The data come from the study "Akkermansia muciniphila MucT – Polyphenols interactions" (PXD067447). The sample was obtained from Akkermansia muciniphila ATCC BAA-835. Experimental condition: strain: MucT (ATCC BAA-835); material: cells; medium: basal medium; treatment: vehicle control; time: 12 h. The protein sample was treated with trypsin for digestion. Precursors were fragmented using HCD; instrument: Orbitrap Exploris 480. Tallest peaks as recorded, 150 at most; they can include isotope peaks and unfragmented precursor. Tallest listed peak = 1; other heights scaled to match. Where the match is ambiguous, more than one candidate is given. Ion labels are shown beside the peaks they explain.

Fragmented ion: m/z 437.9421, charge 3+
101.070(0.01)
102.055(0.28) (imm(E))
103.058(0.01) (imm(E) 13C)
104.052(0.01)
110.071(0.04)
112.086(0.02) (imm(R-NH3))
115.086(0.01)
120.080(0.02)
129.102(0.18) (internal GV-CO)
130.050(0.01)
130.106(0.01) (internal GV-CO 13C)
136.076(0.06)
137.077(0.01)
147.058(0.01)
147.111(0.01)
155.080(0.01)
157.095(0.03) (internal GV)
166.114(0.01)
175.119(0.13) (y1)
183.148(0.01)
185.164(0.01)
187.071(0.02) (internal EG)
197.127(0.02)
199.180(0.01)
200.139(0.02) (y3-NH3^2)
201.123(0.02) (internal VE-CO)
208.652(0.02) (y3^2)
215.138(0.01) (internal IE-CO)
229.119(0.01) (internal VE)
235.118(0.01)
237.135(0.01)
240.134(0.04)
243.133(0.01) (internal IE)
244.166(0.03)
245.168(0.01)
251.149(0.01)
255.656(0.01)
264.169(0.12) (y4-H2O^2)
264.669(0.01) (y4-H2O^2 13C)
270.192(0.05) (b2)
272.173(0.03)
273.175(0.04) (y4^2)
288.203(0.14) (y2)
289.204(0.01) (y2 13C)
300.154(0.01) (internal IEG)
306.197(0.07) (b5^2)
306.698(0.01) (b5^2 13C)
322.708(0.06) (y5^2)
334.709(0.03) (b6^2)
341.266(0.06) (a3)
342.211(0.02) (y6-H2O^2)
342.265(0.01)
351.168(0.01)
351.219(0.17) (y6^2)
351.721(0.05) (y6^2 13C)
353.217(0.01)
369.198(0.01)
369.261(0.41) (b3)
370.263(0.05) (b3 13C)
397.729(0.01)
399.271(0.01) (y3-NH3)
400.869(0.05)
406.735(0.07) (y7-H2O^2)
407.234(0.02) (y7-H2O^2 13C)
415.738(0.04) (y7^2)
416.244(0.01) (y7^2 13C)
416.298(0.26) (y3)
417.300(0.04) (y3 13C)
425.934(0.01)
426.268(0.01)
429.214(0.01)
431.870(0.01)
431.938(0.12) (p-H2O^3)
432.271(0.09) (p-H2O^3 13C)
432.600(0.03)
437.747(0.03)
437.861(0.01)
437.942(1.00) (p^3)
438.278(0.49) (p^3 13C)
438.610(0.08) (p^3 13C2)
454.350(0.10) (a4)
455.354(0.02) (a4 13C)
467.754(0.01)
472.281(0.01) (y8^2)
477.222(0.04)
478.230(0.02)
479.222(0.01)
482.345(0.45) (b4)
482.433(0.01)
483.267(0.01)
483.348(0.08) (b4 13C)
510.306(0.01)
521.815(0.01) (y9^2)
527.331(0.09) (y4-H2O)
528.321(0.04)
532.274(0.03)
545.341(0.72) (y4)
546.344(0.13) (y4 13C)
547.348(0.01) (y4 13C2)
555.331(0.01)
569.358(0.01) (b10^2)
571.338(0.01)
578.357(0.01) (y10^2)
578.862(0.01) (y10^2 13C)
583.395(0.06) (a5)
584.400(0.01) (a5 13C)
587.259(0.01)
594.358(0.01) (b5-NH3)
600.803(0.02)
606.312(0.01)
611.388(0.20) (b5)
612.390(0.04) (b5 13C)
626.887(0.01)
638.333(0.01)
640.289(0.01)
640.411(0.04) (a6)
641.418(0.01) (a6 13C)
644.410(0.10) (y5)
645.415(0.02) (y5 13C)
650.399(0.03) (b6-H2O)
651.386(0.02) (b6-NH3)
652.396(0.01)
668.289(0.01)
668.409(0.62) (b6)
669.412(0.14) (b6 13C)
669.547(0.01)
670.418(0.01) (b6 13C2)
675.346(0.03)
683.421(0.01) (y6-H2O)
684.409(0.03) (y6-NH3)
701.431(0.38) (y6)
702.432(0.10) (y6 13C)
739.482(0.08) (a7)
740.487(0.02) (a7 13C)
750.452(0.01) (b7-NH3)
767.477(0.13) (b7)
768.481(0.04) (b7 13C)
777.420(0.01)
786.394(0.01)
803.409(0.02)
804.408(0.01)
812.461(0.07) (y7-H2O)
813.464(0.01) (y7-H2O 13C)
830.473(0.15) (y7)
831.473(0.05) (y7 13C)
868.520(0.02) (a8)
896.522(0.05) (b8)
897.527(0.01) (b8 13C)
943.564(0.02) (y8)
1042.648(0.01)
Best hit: RIVIEGVEKLR
Certainty: 99%
Molecular formula: C58H106N18O16 | Error: +0.8 ppm | Share of listed intensity explained: 89% | Bonds covered: 10 of 10 | Protein match: UDP-N-acetylglucosamine 1-carboxyvinyltransferase (murA, B2UNJ3) | Protein positions: 215-225 | Neutral mass: 1310.804 Da